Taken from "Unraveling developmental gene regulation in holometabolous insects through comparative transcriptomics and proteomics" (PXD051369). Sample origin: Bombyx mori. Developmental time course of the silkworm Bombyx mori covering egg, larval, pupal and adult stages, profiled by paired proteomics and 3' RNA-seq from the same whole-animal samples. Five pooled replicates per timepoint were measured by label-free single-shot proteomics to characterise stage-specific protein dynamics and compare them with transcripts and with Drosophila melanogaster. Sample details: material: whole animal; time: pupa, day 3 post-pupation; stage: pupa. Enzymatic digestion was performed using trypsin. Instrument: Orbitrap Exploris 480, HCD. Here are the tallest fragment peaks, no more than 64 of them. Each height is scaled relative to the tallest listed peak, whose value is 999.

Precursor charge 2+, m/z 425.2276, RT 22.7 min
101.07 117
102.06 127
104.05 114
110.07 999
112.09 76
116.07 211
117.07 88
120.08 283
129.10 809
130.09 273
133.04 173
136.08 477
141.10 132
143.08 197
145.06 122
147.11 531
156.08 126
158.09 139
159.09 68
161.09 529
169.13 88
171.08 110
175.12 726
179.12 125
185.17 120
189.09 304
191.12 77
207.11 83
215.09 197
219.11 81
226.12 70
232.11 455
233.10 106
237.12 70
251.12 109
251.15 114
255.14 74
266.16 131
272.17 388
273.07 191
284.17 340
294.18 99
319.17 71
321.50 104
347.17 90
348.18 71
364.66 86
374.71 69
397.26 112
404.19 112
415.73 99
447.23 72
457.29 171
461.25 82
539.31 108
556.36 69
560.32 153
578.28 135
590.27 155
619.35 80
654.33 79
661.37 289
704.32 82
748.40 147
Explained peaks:
147.11 y1
284.17 y2
397.26 y3
560.32 y4
661.37 y5
748.40 y6
374.71 y6++
189.09 b2
129.10 y1-H2O
130.09 y1-NH3
266.16 y2-H2O
171.08 b2-H2O
161.09 a2
110.07 immonium H
136.08 immonium Y
Call: TSTYLHK
ID confidence: 99%
Modified residues: none
Calculated monoisotopic mass: 848.4392 Da
Bond coverage: 6 of 6
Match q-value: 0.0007
Protein match: Peptidase S1 domain-containing protein (A0A8R2C9V5)
Location: 788-794
Order not shown by the fragments: none